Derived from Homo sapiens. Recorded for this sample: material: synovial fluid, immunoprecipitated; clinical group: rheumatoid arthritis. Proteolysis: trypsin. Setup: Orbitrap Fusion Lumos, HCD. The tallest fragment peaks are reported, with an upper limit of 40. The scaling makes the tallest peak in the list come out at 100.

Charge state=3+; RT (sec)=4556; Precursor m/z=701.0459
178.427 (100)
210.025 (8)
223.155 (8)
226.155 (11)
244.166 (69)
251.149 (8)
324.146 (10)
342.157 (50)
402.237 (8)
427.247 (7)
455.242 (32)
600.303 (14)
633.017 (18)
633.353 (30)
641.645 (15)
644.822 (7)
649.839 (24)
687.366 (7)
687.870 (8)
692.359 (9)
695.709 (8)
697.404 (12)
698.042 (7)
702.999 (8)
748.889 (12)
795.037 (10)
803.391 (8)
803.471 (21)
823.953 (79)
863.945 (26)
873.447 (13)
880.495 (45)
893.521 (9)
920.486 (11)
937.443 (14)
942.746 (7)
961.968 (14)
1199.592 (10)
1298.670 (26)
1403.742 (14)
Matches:
- GFHLPSREFQVPTFTIPK (confidence 90%)
Mass error: +0.1 ppm
Share of listed intensity explained: 65%
Bonds covered: 7 of 17
Taxon: Homo sapiens
Fragment assignments:
223.155  internal HL-28
226.155  y2-18
244.166  y2
251.149  internal HL
324.146  b3-18
342.157  b3
402.237  y7^2
427.247  a4
455.242  b4
600.303  b10^2
633.017  y16^3
633.353  y16^3 13C
649.839  b11^2
748.889  b13^2
803.471  y7
823.953  y14^2
863.945  b15-18^2
880.495  y15^2
920.486  b16-18^2
1199.592  b10
1298.670  b11